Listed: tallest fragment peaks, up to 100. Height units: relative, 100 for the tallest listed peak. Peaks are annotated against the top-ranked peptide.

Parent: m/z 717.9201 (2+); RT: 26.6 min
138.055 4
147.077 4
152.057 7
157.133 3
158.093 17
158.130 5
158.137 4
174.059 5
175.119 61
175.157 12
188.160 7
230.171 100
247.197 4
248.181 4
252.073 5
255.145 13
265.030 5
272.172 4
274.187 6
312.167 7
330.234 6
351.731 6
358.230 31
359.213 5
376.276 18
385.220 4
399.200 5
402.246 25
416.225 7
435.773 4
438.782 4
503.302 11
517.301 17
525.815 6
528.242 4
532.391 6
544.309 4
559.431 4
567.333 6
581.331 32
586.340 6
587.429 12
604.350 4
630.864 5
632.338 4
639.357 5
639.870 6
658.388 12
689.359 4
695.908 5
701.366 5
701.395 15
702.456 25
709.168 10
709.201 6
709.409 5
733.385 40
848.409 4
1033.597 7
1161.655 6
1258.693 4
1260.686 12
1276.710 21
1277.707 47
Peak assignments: 175.119 y1 +R; 274.187 y2 +V; 402.246 y3 +Q; 632.338 y5 +TE; 733.385 y6 +T; 848.409 y7 +D; 587.429 b1 +(tmt)-K(tmt); 702.456 b2 +D; 1033.597 b5 +TTE; 517.301 b5(2+); 1161.655 b6 +Q; 581.331 b6(2+); 630.864 b7(2+) +V; 158.093 y1-NH3; 385.220 y3-NH3; 559.431 a1; 709.409 prec-NH3(2+); 230.171 tag ion
Likeliest peptide: (tmt)-K(tmt)DTTEQVR
Confidence in the match: 99%
Mods: a TMT 6/10/11-plex tag on the N-terminus and a TMT 6/10/11-plex tag on K1; Molecular formula: C55[13C]8H109N15[15N]2O20; Share of listed intensity explained: 50%; Protein's organism: Mus musculus; Measured neutral mass: 1433.826 Da

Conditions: The sample was sourced from Mus musculus. The enzyme used for digestion was trypsin. These spectra were measured on Q Exactive HF.